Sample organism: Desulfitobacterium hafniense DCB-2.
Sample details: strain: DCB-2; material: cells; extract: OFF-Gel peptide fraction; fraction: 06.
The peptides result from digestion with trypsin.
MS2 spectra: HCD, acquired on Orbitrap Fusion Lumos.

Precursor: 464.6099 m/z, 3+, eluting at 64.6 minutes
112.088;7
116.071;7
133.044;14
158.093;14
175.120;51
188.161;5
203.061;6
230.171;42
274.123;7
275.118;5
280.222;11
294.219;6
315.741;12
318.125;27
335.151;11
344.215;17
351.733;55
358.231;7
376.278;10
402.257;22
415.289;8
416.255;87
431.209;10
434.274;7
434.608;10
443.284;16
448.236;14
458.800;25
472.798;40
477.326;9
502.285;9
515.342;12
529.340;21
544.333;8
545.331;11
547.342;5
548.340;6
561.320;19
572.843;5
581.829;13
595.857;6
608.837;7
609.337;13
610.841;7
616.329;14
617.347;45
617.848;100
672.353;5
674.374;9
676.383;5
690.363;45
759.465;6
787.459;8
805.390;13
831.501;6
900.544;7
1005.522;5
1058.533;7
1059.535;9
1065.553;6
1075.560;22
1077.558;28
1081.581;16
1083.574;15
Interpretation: (+229.16)-K(+229.16)DEILC(+57.02)R
Confidence: 99%
Molecular formula: C54[13C]8H108N14[15N]2O17S
Calculated monoisotopic mass: 1390.8008 Da
Explained intensity: 45%
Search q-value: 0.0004
Organism: Desulfitobacterium hafniense
Labelled peaks: imm(R-NH3) 112.088, imm(C(cam)) 133.044, y1-NH3 158.093, y1 175.120, intact tag 230.171, b1++ 294.219, y2-NH3 318.125, y2 335.151, b2++ 351.733, b3++ 416.255, y3-NH3 431.209, y3 448.236, b4++ 472.798, b5++ 529.340, y4 561.320, y5-H2O 672.353, y5 690.363, y6 805.390, b3 831.501